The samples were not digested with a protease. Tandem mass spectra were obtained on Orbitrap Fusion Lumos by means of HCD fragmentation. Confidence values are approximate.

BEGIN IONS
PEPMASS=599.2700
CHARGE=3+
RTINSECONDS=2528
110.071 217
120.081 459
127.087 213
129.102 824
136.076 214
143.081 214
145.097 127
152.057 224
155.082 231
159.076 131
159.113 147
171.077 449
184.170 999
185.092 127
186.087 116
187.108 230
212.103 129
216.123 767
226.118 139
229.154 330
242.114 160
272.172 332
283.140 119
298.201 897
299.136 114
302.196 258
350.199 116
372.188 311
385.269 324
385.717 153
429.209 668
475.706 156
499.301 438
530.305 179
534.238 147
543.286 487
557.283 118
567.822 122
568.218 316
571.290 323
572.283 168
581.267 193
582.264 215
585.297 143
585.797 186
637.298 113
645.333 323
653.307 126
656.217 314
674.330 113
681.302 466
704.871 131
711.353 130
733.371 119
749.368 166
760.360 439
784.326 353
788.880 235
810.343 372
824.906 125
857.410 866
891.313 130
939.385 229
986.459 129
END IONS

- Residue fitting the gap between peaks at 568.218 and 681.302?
  The separation is 113.084, consistent with leucine or isoleucine (L/I) at residue mass 113.084.

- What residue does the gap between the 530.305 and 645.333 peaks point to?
  Gap: 115.028 | Match: aspartate (D) | Residue mass: 115.027

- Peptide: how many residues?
  15 residues in total.

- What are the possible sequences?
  {"M(ox)HPDALEEPDDQNRI": "99%"}

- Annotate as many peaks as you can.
  110.071 = imm(H), 429.209 = y7++, 530.305 = y4, 568.218 = b5, 645.333 = y5, 653.307 = a6, 681.302 = b6, 760.360 = y6, 810.343 = b7, 857.410 = y7, 939.385 = b8, 986.459 = y8

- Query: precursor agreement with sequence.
  The calculated value is m/z 599.2687, and the resulting error is +2.2 ppm.